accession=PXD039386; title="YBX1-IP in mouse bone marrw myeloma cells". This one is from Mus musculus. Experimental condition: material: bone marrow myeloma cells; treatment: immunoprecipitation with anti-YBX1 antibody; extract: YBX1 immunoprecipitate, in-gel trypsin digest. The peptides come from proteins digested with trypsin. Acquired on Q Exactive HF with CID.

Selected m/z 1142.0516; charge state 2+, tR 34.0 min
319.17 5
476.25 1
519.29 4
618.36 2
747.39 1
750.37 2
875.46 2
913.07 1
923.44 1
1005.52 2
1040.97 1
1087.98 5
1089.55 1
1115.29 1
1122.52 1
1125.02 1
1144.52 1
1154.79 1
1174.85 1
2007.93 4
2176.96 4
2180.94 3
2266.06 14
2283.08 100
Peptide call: QFVTC(+57.02)ILC(+57.02)QEEQEVTVGSR
ID confidence: 0.90
Modifications: carbamidomethylation on C5 and carbamidomethylation on C8; Chemical formula: C95H155N27O34S2; Theoretical neutral mass: 2282.0671 Da; Mass error: +9.4 ppm; Intensity explained: 75%; Bonds covered: 7 of 18; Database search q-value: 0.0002; Protein match: E3 ubiquitin-protein ligase UBR2 (Ubr2, Q6WKZ8); Observed mass: 2282.089 Da; Order not fixed by the main ion series: Q1-F2, V3-T4, C5-E11, T15-V16, G17-R19
Peak assignments:
  2283.08 precursor+
  319.17 y3+
  519.29 y5+
  2007.93 y17+
  875.46 y8+
  618.36 y6+
  747.39 y7+
  476.25 b4+